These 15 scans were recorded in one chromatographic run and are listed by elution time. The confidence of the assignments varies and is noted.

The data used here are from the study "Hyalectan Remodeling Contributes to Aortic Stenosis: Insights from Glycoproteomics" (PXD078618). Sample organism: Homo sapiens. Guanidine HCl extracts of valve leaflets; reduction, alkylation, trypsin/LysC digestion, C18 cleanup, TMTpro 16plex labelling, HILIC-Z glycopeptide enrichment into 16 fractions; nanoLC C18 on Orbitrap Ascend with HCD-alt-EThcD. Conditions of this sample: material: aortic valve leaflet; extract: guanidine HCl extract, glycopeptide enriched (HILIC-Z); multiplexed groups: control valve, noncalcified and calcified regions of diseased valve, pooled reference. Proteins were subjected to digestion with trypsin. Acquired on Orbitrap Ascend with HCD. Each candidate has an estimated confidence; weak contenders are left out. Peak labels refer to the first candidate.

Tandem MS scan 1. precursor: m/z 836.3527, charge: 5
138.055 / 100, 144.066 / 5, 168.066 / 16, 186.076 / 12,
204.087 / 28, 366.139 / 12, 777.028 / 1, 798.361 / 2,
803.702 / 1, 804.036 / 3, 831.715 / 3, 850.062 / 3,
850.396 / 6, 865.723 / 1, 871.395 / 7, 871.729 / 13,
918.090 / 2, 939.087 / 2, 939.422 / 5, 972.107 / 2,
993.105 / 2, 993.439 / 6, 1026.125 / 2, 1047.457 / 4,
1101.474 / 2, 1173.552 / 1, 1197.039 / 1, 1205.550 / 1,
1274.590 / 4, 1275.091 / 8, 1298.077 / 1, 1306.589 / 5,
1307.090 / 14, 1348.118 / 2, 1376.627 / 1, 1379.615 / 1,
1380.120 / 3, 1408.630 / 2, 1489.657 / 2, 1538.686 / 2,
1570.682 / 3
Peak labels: -
Best hit: unidentified

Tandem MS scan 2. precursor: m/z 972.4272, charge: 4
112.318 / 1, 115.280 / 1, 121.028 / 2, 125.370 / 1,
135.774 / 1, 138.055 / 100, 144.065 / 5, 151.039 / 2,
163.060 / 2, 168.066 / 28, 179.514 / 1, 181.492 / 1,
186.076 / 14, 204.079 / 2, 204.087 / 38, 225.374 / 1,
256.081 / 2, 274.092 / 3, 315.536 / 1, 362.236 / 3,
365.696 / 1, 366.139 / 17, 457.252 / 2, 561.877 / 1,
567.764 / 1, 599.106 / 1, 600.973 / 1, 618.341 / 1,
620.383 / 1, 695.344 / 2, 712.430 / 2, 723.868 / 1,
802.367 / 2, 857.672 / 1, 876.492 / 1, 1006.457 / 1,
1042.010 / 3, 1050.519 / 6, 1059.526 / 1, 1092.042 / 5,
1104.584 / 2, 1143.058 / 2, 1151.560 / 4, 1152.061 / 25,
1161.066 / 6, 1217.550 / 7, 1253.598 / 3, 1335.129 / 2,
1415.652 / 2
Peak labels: oxonium HexNAc fragment at 138.055, oxonium HexNAc fragment at 144.065, oxonium HexNAc-2H2O at 168.066, oxonium HexNAc-H2O at 186.076, oxonium HexNAc at 204.087, b1+ at 362.236, oxonium HexHexNAc at 366.139, y4+ at 457.252, y10++ at 567.764, b5+ at 712.430, y7+ at 802.367, y9+ at 1006.457, Y0++ at 1059.526, Y1++ at 1161.066, y11-H2O+ at 1217.550
Best hit: (tmtpro)-GPPGVNGTQGFQGC(cam)PGQR, glycosylated (about 1769 Da of glycan, composition uncertain) - 90%

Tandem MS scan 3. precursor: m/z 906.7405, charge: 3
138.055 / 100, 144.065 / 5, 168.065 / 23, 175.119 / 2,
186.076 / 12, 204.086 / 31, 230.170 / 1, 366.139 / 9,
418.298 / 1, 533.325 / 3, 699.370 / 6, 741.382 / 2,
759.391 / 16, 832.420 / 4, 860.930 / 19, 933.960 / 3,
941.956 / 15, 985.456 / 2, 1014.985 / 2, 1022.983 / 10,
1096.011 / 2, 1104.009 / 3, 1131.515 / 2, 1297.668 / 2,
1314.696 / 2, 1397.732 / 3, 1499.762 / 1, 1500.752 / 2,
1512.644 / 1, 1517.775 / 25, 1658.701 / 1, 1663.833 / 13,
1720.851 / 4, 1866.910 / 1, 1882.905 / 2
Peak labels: oxonium HexNAc fragment at 138.055, oxonium HexNAc fragment at 144.065, oxonium HexNAc-2H2O at 168.065, y1+ at 175.119, oxonium HexNAc-H2O at 186.076, oxonium HexNAc at 204.086, oxonium HexHexNAc at 366.139, b1+ at 418.298, b2+ at 533.325, Y1++ at 759.391, Y1+Fuc++ at 832.420, Y2++ at 860.930, Y2+Fuc++ at 933.960, Y3++ at 941.956, Y4++ at 1022.983, Y5++ at 1104.009, Y0+ at 1314.696, Y1+ at 1517.775, Y1+Fuc+ at 1663.833, Y2+ at 1720.851, Y2+Fuc+ at 1866.910, Y3+ at 1882.905
Best hit: (tmtpro)-LDGSTN(HexNAc3Hex4Fuc1)FTR - 90%
Protein's organism: Homo sapiens

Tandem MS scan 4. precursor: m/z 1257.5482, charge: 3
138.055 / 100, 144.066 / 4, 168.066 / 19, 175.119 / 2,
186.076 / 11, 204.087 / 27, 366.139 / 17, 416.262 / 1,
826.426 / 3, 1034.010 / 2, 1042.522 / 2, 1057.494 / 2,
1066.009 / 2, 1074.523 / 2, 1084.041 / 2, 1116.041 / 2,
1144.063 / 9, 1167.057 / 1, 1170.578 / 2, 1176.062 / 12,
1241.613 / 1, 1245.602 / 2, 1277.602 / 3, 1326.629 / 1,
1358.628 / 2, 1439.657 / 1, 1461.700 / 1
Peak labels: oxonium HexNAc fragment at 138.055, oxonium HexNAc fragment at 144.066, oxonium HexNAc-2H2O at 168.066, y1+ at 175.119, oxonium HexNAc-H2O at 186.076, oxonium HexNAc at 204.087, oxonium HexHexNAc at 366.139, y3+ at 416.262, b5+ at 826.426, b7+ at 1057.494, y9-NH3+ at 1074.523, b8+ at 1170.578, Y1++ at 1176.062, b9+ at 1241.613, Y2++ at 1277.602, Y3++ at 1358.628, Y4++ at 1439.657
Best hit: (tmtpro)-GTFTDC(cam)ALAN(HexNAc4Hex5)M(ox)TEQIR - 90%
Protein's organism: Homo sapiens

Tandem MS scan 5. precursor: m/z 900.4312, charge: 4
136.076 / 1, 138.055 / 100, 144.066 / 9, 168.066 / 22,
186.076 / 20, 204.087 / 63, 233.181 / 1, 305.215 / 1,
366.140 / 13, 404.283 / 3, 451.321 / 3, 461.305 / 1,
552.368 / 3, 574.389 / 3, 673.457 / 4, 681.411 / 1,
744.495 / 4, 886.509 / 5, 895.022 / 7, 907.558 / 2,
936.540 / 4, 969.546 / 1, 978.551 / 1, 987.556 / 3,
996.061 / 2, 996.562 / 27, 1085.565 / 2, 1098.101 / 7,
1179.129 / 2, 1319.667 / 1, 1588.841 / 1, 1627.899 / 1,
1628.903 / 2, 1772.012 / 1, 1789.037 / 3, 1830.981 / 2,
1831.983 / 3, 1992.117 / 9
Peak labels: imm(Y) at 136.076, oxonium HexNAc fragment at 138.055, oxonium HexNAc fragment at 144.066, oxonium HexNAc-2H2O at 168.066, oxonium HexNAc-H2O at 186.076, oxonium HexNAc at 204.087, tag ion at 305.215, oxonium HexHexNAc at 366.140, b1+ at 404.283, y1+ at 451.321, b2+ at 461.305, y2+ at 552.368, b3+ at 574.389, b4+ at 673.457, y3+ at 681.411, b5+ at 744.495, Y0++ at 895.022, b6+ at 907.558, Y1++ at 996.562, Y2++ at 1098.101, Y3++ at 1179.129, Y0+ at 1789.037, Y1+ at 1992.117
Best hit: (tmtpro)-VGLVAYSNETK(tmtpro), glycosylated (about 1810 Da of glycan, composition uncertain) - 90%

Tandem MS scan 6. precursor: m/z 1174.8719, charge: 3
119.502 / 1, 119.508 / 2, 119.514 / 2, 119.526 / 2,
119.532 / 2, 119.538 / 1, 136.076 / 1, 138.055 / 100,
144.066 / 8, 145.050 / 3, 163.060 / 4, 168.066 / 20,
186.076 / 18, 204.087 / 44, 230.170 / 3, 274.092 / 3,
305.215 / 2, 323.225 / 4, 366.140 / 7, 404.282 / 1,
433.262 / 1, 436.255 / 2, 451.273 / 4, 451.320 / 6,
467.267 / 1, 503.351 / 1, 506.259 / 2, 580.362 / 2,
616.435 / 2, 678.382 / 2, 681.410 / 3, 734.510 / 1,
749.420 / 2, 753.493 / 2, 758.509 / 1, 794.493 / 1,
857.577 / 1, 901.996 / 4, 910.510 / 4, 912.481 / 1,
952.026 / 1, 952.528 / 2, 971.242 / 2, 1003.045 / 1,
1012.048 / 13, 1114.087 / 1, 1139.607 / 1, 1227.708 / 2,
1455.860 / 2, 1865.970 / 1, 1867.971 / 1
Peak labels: imm(Y) at 136.076, oxonium HexNAc fragment at 138.055, oxonium HexNAc fragment at 144.066, oxonium HexNAc-2H2O at 168.066, oxonium HexNAc-H2O at 186.076, oxonium HexNAc at 204.087, tag ion at 305.215, oxonium HexHexNAc at 366.140, b1+ at 436.255, y1+ at 451.320, y2+ at 580.362, b3+ at 678.382, y3+ at 681.410, b4+ at 749.420, y4+ at 794.493, Y0++ at 910.510, b5+ at 912.481, Y1++ at 1012.048, b7+ at 1139.607
Best hit: (tmtpro)-MLEAYN(HexNAc2Hex8)LTEK(tmtpro) - 90%
Protein's organism: Homo sapiens

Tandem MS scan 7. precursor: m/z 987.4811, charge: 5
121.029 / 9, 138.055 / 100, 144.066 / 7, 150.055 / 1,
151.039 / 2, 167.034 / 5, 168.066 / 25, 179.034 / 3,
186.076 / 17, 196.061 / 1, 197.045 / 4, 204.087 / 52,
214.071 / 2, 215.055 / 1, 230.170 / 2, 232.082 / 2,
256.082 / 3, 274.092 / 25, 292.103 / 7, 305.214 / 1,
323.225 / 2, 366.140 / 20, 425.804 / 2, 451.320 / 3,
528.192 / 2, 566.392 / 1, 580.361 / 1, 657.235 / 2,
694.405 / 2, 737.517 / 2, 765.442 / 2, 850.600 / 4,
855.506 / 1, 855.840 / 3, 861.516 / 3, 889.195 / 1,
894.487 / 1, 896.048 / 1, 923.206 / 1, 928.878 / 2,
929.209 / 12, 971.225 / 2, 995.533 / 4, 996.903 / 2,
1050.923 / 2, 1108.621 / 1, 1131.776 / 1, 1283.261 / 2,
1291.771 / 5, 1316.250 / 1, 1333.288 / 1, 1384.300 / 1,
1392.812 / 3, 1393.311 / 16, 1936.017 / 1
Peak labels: oxonium HexNAc fragment at 138.055, oxonium HexNAc fragment at 144.066, oxonium HexNAc-2H2O at 168.066, oxonium HexNAc-H2O at 186.076, oxonium HexNAc at 204.087, tag ion at 305.214, oxonium HexHexNAc at 366.140, b2++ at 425.804, y1+ at 451.320, oxonium Hex2HexNAc at 528.192, b5++ at 566.392, y2+ at 580.361, y3+ at 694.405, b1+ at 737.517, y4+ at 765.442, b2+ at 850.600, Y0+++ at 861.516, y5+ at 894.487, Y1+++ at 929.209, y6+ at 995.533, Y2+++ at 996.903, Y3+++ at 1050.923, y7+ at 1108.621, b5+ at 1131.776, Y0++ at 1291.771, Y1++ at 1393.311
Best hit: (tmtpro)-K(tmtpro)IPAINQTITEANEK(tmtpro), glycosylated (about 2351 Da of glycan, composition uncertain) - 90%

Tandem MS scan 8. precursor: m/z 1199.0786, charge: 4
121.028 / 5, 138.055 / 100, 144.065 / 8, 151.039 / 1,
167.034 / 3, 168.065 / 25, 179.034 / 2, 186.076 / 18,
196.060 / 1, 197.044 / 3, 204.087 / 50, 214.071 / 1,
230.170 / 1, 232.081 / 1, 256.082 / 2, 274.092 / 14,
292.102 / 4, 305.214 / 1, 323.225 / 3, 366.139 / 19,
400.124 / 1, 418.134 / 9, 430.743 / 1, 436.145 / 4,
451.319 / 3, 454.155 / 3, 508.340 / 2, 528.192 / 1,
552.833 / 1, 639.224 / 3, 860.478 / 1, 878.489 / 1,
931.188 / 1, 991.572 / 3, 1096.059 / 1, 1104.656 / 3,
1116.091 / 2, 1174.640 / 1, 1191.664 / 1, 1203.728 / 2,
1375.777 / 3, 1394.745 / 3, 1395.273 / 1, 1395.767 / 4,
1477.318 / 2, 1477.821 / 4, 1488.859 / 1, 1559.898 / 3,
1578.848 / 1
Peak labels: oxonium HexNAc fragment at 138.055, oxonium HexNAc fragment at 144.065, oxonium HexNAc-2H2O at 168.065, oxonium HexNAc-H2O at 186.076, oxonium HexNAc at 204.087, oxonium NeuAc-H2O at 274.092, oxonium NeuAc at 292.102, tag ion at 305.214, oxonium HexHexNAc at 366.139, y1+ at 451.319, y2+ at 508.340, oxonium Hex2HexNAc at 528.192, b6-H2O+ at 860.478, b6+ at 878.489, b7+ at 991.572, b8+ at 1104.656, y9-NH3+ at 1174.640, y9+ at 1191.664, b9+ at 1203.728, b11+ at 1375.777, Y1++ at 1477.318, Y1++ 13C at 1477.821, b12+ at 1488.859, b13+ at 1559.898, Y2++ at 1578.848
Best hit: (tmtpro)-SLTQGSLIVGDLAPVN(HexNAc4Hex4NeuAc2)GTSQGK(tmtpro) - 90%
Protein's organism: Homo sapiens

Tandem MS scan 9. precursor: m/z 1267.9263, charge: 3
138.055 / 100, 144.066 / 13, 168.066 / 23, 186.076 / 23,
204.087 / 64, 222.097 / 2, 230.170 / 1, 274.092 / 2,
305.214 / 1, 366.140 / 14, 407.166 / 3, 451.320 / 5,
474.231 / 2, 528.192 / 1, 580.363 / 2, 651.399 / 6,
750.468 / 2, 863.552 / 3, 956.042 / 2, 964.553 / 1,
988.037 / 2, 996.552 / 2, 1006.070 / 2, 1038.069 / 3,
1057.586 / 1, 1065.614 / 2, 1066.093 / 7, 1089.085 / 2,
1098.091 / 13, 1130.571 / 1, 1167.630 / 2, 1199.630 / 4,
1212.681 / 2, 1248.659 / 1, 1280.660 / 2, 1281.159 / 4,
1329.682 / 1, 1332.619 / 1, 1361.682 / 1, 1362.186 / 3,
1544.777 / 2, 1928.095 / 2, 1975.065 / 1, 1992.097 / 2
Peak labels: oxonium HexNAc fragment at 138.055, oxonium HexNAc fragment at 144.066, oxonium HexNAc-2H2O at 168.066, oxonium HexNAc-H2O at 186.076, oxonium HexNAc at 204.087, tag ion at 305.214, oxonium HexHexNAc at 366.140, y1+ at 451.320, oxonium Hex2HexNAc at 528.192, y2+ at 580.363, y3+ at 651.399, y4+ at 750.468, y5+ at 863.552, Y0++ at 996.552, y7+ at 1065.614, Y1++ at 1098.091, Y2++ at 1199.630, y8+ at 1212.681, Y3++ at 1280.660, Y3++ 13C at 1281.159, Y4++ at 1361.682, Y4++ 13C at 1362.186, Y0+ at 1992.097
Best hit: (tmtpro)-NM(ox)TLFSDLVAEK(tmtpro), glycosylated (about 1810 Da of glycan, composition uncertain) - 90%

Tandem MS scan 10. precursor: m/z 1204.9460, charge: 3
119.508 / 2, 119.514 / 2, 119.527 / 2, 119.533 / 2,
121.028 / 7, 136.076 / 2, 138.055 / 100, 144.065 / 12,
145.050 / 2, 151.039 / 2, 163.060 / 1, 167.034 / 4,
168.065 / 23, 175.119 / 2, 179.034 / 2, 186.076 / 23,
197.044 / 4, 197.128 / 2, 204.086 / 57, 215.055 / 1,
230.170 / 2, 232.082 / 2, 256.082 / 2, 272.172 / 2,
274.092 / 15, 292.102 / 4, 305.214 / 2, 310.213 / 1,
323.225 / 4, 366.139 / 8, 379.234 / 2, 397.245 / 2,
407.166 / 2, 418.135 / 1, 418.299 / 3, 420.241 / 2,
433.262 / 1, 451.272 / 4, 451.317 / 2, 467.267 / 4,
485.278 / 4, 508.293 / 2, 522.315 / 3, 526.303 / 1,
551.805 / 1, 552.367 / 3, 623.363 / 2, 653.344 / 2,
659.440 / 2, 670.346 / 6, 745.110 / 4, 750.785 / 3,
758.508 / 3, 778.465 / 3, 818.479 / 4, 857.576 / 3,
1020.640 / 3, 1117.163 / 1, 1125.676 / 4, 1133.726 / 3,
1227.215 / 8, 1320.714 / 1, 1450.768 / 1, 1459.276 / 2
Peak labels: imm(Y) at 136.076, oxonium HexNAc fragment at 138.055, oxonium HexNAc fragment at 144.065, oxonium HexNAc-2H2O at 168.065, oxonium HexNAc-H2O at 186.076, oxonium HexNAc at 204.086, tag ion at 305.214, oxonium HexHexNAc at 366.139, b1+ at 418.299, y1+ at 451.317, y2+ at 552.367, b3+ at 659.440, Y0+++ at 750.785, b4+ at 758.508, Y1+++ at 818.479, b5+ at 857.576, b6+ at 1020.640, Y0++ at 1125.676, b7+ at 1133.726, Y1++ at 1227.215
Best hit: (tmtpro)-LLQVVYLHSNNITK(tmtpro) carrying about 1362 Da of N-glycan of unsettled composition - 90%

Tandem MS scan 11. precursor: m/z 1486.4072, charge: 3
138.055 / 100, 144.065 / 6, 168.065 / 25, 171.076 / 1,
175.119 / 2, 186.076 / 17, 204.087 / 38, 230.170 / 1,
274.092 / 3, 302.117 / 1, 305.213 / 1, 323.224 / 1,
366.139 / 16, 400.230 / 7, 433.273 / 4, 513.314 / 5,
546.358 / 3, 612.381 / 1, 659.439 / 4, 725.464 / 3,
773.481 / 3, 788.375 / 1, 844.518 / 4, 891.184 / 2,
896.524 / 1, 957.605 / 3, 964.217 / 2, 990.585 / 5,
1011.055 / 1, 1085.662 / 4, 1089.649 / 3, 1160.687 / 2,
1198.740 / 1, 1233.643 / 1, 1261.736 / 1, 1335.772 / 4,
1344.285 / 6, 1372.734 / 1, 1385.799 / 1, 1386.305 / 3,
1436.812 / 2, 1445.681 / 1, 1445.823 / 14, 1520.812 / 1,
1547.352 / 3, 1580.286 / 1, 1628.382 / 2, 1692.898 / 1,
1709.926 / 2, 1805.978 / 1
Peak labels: oxonium HexNAc fragment at 138.055, oxonium HexNAc fragment at 144.065, oxonium HexNAc-2H2O at 168.065, y1+ at 175.119, oxonium HexNAc-H2O at 186.076, oxonium HexNAc at 204.087, tag ion at 305.213, oxonium HexHexNAc at 366.139, y4+ at 400.230, b1+ at 433.273, y5+ at 513.314, b2+ at 546.358, y6+ at 612.381, b3+ at 659.439, y7+ at 725.464, b4+ at 773.481, b5+ at 844.518, Y0+++ at 896.524, b6+ at 957.605, Y1+++ at 964.217, y10+ at 990.585, b7+ at 1085.662, y11+ at 1089.649, y12+ at 1160.687, b8+ at 1198.740, y13+ at 1261.736, Y0++ at 1344.285, Y1++ at 1445.823, Y2++ at 1547.352, Y3++ at 1628.382
Best hit: (tmtpro)-QLINALQINNTAVGHALVLPAGR, glycosylated (about 1769 Da of glycan, composition uncertain), taking the precursor as the M+1 isotope peak - 90%

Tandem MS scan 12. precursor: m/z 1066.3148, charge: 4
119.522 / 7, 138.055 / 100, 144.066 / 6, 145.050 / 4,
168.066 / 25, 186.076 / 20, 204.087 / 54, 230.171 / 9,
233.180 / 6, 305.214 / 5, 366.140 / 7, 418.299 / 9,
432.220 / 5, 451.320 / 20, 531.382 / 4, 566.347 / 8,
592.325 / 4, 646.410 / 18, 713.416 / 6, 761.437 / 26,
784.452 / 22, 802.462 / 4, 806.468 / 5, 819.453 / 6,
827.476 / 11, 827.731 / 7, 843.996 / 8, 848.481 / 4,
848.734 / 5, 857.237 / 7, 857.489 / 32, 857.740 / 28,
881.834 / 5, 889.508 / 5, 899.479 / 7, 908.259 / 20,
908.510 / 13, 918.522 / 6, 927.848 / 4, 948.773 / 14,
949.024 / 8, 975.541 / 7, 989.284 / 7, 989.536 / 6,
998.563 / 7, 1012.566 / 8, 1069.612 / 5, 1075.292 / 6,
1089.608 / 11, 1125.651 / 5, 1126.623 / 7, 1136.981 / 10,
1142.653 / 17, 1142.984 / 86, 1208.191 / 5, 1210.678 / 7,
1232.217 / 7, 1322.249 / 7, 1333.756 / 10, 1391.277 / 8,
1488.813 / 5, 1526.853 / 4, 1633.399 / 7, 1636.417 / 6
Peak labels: oxonium HexNAc fragment at 138.055, oxonium HexNAc fragment at 144.066, oxonium HexNAc-2H2O at 168.066, oxonium HexNAc-H2O at 186.076, oxonium HexNAc at 204.087, tag ion at 305.214, oxonium HexHexNAc at 366.140, b1+ at 418.299, y1+ at 451.320, b2+ at 531.382, y2+ at 566.347, b3+ at 646.410, y3+ at 713.416, y4+ at 784.452, Y0++++ at 806.468, y9++ at 843.996, Y1++++ at 857.237, y5+ at 899.479, y6+ at 1012.566, y7+ at 1125.651, Y1+++ at 1142.653, y13++ at 1232.217
Best hit: (tmtpro)-LIDNNK(tmtpro)TEK(tmtpro)EILDAFDK(tmtpro), glycosylated (about 1038 Da of glycan, composition uncertain), taking the precursor as the M+1 isotope peak - 90%

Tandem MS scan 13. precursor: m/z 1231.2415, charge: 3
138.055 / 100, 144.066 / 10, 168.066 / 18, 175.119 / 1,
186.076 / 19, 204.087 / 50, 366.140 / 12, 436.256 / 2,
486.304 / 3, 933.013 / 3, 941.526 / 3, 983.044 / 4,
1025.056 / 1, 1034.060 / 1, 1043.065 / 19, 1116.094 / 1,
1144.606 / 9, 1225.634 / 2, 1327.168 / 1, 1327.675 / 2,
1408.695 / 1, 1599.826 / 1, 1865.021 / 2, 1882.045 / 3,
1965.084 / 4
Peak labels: oxonium HexNAc fragment at 138.055, oxonium HexNAc fragment at 144.066, oxonium HexNAc-2H2O at 168.066, y1+ at 175.119, oxonium HexNAc-H2O at 186.076, oxonium HexNAc at 204.087, oxonium HexHexNAc at 366.140, b1+ at 436.256, y4+ at 486.304, Y0++ at 941.526, Y1++ at 1043.065, Y1+Fuc++ at 1116.094, Y2++ at 1144.606, Y3++ at 1225.634, Y0+ at 1882.045
Best hit: (tmtpro)-MIEN(HexNAc5Hex4Fuc1)GSLSFLPTLR - 90%
Protein's organism: Homo sapiens

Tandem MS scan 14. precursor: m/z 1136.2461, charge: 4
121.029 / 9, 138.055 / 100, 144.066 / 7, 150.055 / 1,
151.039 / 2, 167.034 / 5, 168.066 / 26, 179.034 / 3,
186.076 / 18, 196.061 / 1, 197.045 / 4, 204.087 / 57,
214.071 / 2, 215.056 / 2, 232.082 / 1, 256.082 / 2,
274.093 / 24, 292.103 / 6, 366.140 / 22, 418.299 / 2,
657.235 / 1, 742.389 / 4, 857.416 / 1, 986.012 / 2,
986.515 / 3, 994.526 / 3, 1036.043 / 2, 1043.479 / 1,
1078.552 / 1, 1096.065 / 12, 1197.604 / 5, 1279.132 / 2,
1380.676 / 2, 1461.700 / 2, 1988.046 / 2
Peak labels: oxonium HexNAc fragment at 138.055, oxonium HexNAc fragment at 144.066, oxonium HexNAc-2H2O at 168.066, oxonium HexNAc-H2O at 186.076, oxonium HexNAc at 204.087, oxonium NeuAc-H2O at 274.093, oxonium NeuAc at 292.103, oxonium HexHexNAc at 366.140, b1+ at 418.299, oxonium HexHexNAcNeuAc at 657.235, y5+ at 742.389, y6+ at 857.416, Y0++ at 994.526, y8+ at 1043.479, Y1++ at 1096.065, Y2++ at 1197.604, Y0+ at 1988.046
Best hit: (tmtpro)-LANLTQGEDQYYLR plus an N-glycan near 2554 Da; its composition is open - 90%

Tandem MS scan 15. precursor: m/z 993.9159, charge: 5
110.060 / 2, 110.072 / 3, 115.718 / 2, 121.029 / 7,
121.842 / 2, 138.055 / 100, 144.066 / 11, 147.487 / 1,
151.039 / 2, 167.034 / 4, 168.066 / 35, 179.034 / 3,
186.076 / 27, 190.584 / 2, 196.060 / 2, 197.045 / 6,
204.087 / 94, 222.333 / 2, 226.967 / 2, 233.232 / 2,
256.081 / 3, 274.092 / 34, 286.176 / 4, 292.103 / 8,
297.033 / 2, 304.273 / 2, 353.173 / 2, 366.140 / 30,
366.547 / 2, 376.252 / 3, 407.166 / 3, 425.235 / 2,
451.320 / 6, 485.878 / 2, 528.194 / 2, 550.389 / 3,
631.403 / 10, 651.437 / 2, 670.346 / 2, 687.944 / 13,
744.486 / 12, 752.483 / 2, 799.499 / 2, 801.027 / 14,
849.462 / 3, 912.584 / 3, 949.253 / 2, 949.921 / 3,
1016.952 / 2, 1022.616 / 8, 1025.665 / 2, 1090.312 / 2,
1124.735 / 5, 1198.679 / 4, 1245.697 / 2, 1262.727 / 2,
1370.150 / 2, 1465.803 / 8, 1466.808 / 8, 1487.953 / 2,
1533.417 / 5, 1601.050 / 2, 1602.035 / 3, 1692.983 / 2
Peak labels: imm(H) at 110.072, oxonium HexNAc fragment at 138.055, oxonium HexNAc fragment at 144.066, oxonium HexNAc-2H2O at 168.066, oxonium HexNAc-H2O at 186.076, oxonium HexNAc at 204.087, oxonium HexHexNAc at 366.140, b1+ at 376.252, y1+ at 451.320, oxonium Hex2HexNAc at 528.194, y2+ at 550.389, b10++ at 631.403, y3+ at 651.437, b11++ at 687.944, b12++ at 744.486, y4+ at 752.483, b6+ at 799.499, b13++ at 801.027, b7+ at 912.584, Y1+++ at 1022.616, b8+ at 1025.665, Y2+++ at 1090.312, b9+ at 1124.735, y9-NH3+ at 1245.697, y9+ at 1262.727, b12+ at 1487.953, Y1++ at 1533.417, b13+ at 1601.050
Best hit: (tmtpro)-APLGGVILVHLIIPGLNETTVK(tmtpro) with an N-glycan of about 2102 Da, composition not settled, taking the precursor as the M+1 isotope peak - 90%